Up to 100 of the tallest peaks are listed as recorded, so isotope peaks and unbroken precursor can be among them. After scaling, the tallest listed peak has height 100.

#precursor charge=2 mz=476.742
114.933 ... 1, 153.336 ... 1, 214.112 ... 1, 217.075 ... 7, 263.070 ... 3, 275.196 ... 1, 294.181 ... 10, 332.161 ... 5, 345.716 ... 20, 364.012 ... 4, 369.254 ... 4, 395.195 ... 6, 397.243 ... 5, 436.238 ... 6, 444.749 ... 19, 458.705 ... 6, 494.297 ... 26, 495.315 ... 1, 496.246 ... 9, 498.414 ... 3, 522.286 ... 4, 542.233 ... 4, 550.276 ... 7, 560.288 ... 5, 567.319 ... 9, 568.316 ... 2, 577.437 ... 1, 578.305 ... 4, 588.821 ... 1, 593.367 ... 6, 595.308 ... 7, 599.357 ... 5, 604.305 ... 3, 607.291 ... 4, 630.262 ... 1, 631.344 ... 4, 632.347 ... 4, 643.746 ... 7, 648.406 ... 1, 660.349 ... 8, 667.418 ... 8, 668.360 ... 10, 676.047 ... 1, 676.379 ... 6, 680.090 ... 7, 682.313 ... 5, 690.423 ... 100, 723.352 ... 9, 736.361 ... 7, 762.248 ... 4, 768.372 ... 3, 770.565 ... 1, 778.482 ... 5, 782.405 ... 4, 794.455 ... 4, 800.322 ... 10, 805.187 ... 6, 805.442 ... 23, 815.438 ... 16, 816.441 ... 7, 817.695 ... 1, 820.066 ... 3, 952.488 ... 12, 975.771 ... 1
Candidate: M[Oxidation]DPVTVFK (98%)
PTMs: oxidation on M1
Calculated monoisotopic mass: 951.4736 Da
Bond coverage: 5 of 7
Observed mass: 951.469 Da
Assigned peaks:
| m/z | ion |
|---|---|
| 263.070 | b_2 |
| 294.181 | y_2 |
| 345.716 | y_6(2+) |
| 395.195 | b_4-CH4SO |
| 397.243 | int. PVTV |
| 444.749 | p-CH4SO(2+) |
| 494.297 | y_4 |
| 542.233 | b_5-H2O |
| 593.367 | y_5 |
| 595.308 | b_6-CH4SO |
| 690.423 | y_6 |
| 805.442 | y_7 |
| 952.488 | p |

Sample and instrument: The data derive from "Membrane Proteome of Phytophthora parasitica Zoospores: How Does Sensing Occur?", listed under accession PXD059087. The biological source of the sample is Phytophthora nicotianae. Cleaved with trypsin. Instrument: timsTOF Pro.